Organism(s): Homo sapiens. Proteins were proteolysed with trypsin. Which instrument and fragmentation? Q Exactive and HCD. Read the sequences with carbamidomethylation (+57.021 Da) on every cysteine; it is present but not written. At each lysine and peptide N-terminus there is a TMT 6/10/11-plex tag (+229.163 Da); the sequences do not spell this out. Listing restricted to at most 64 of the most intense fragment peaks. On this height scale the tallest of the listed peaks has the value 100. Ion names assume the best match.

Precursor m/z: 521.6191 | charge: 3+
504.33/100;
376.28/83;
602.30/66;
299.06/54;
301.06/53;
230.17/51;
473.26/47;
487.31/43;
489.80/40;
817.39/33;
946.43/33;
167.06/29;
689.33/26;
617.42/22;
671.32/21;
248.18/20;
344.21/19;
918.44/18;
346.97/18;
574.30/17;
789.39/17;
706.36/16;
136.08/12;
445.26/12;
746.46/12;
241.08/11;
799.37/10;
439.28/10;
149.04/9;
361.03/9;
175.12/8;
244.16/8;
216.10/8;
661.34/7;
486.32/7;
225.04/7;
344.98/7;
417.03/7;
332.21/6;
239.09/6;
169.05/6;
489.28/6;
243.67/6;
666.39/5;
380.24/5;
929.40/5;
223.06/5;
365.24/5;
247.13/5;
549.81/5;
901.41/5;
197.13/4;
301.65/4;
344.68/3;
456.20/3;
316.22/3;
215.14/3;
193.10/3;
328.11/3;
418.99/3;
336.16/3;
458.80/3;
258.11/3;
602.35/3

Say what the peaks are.
y1+ 376.28, y2+ 504.33, y3+ 617.42, y4+ 746.46, b1+ 344.21, b2+ 473.26, b3+ 602.30, b4+ 689.33, b5+ 817.39, b6+ 946.43, y2-H2O+ 486.32, y2-NH3+ 487.31, y2-NH3++ 244.16, b4-H2O+ 671.32, b5-H2O+ 799.37, b6-NH3+ 929.40, a1+ 316.22, a2+ 445.26, a3+ 574.30, a4+ 661.34, a5+ 789.39, a6+ 918.44, internal-SQ 216.10, internal-QE 258.11, whole tag 230.17

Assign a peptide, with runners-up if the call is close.
NEESQEIQK
Assignment confidence: very strong

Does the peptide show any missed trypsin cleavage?
There are none.

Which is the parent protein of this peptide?
Rho-associated protein kinase 2 (ROCK2, O75116), residues 439 to 447.

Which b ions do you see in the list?
b1, b2, b3, b4, b5 and b6.

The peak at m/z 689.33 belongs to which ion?
m/z 689.33 is due to b4+, that is, the first 4 residues (NEES), charge 1+.